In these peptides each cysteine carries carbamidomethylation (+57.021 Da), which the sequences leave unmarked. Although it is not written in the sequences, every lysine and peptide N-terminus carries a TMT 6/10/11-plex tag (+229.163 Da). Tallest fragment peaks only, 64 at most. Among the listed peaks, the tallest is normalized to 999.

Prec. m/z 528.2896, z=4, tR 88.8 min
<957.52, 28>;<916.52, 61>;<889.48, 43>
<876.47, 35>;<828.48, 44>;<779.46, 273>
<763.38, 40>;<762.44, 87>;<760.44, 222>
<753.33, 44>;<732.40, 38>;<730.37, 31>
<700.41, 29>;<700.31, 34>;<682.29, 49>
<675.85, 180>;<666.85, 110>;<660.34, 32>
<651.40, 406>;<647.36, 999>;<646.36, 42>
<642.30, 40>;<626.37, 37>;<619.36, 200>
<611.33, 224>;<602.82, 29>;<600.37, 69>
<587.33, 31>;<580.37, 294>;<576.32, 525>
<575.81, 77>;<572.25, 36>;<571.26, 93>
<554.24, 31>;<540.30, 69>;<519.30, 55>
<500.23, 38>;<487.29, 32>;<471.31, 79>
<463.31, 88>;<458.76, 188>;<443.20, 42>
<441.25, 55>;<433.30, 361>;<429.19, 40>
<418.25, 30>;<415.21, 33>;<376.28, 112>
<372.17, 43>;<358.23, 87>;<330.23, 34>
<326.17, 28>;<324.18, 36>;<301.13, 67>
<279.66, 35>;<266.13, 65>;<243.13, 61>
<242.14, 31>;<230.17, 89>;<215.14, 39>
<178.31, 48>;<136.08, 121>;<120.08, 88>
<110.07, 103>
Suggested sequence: STTGALEAAYHQAFGK, 99%
PTMs: only the fixed ones
Molecular formula: C89[13C]8H150N22[15N]2O28
Monoisotopic mass: 2109.1260 Da
Bonds covered: 14 of 15
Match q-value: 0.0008
Cleavage: one end was not made by the enzyme
Fragment matches: H immonium (110.07), F immonium (120.08), Y immonium (136.08), int LE-CO (215.14), tag ion (230.17), int LE (243.13), int HQ (266.13), int YH (301.13), int AYH (372.17), y1 (376.28), b2 (418.25), int YHQ (429.19), y2 (433.30), int AAYH (443.20), y6^2 (458.76), int AYHQ (500.23), b3 (519.30), y7^2 (540.30), y8^2 (575.81), b4 (576.32), y3 (580.37), y9-NH3^2 (602.82), y9^2 (611.33), a5 (619.36), b5 (647.36), y4 (651.40), y10-H2O^2 (666.85), y10^2 (675.85), b12^2 (730.37), y11^2 (732.40), b6 (760.44), y5-NH3 (762.44), y5 (779.46), b7 (889.48), y6 (916.52)

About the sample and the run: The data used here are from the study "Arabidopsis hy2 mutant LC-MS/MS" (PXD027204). The material is from Arabidopsis thaliana. Recorded for this sample: strain: Col-4; material: seedlings; genotype: wild type; medium: half-strength Murashige and Skoog, 1% sucrose, agar; fraction: 5. Peptides were produced with trypsin as the protease. The measurements used Orbitrap Fusion Lumos as the mass spectrometer and HCD for fragmentation.